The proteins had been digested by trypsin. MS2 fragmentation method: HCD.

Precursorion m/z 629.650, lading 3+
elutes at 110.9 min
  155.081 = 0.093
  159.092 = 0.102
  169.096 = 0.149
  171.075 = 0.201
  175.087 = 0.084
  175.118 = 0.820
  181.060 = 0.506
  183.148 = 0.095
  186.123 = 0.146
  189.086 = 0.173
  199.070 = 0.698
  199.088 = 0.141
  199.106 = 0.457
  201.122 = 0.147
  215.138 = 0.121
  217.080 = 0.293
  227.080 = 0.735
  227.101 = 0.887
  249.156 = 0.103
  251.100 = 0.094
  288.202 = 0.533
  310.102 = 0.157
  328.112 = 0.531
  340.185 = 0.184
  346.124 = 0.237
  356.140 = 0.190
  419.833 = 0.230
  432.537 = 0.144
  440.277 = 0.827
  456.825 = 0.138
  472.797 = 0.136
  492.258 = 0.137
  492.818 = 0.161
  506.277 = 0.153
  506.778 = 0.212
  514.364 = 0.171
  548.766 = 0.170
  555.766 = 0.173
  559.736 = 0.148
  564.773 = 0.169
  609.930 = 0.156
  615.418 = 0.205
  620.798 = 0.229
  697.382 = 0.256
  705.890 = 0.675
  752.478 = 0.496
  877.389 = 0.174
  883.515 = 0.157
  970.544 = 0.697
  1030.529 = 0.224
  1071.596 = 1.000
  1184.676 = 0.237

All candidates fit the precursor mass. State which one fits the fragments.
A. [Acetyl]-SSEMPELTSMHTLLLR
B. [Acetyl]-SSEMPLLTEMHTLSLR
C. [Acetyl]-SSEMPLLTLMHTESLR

[Acetyl]-SSEMPELTSMHTLLLR, labeled A. The b and y ion matches total 12 for A, 5 for B and 5 for C.

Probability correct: 0.99
Fragment assignments:
- 175.118: y(1)
- 189.086: a(2)
- 199.070: b(2)-H2O
- 199.106: PE-CO internal
- 215.138: LT internal
- 217.080: b(2)
- 227.101: PE internal
- 288.202: y(2)
- 328.112: b(3)-H2O
- 340.185: PEL internal
- 346.124: b(3)
- 356.140: SMH internal
- 514.364: y(4)
- 615.418: y(5)
- 697.382: y(12)-NH3++
- 705.890: y(12)++
- 752.478: y(6)
- 883.515: y(7)
- 970.544: y(8)
- 1071.596: y(9)
- 1184.676: y(10)